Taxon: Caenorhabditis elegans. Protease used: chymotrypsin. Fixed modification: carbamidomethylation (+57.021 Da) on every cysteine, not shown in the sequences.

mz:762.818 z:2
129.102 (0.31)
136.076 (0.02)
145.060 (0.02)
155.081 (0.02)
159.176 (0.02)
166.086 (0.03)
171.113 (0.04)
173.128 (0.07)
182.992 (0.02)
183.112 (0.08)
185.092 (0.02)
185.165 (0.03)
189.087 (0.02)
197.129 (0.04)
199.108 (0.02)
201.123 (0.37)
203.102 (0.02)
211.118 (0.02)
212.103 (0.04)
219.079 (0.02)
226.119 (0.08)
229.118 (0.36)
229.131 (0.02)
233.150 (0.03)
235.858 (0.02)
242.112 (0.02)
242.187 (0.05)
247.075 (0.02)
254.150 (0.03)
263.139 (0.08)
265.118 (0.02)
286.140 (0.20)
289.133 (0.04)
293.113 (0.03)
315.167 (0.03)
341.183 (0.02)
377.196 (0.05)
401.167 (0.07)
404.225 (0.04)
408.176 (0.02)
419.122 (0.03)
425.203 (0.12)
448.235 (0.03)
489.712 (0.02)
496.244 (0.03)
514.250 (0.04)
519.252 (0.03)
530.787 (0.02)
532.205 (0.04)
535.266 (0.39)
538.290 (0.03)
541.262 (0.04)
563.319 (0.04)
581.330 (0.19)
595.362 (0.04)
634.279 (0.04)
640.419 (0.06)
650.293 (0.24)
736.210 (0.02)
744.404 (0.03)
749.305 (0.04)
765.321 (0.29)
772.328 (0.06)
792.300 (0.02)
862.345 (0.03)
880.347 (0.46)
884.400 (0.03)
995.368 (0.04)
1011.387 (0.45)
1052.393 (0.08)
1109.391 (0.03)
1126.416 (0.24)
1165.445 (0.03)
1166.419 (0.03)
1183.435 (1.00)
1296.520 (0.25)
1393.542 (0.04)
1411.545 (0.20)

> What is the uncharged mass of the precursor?
Applying (m/z − 1.00728) × 2 yields 1523.621 Da.

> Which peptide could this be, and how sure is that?
IDIGDMDDDSAARM, confident

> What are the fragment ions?
internal IG: 171.113
a(2)+: 201.123
internal DM-CO: 219.079
b(2)+: 229.118
internal DM: 247.075
internal DIG: 286.140
y(2)-NH3+: 289.133
y(3)+: 377.196
internal DIGD: 401.167
internal GDMD: 419.122
y(4)+: 448.235
b(5)-H2O+: 496.244
b(5)+: 514.250
y(5)+: 535.266
y(6)+: 650.293
y(7)+: 765.321
y(8)+: 880.347
y(9)+: 1011.387
y(10)-NH3+: 1109.391
y(10)+: 1126.416
y(11)-NH3+: 1166.419
y(11)+: 1183.435
y(12)+: 1296.520
y(13)-H2O+: 1393.542
y(13)+: 1411.545

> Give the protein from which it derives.
V-type proton ATPase 116 kDa subunit a 1 (unc-32, P30628), residues 182 to 195.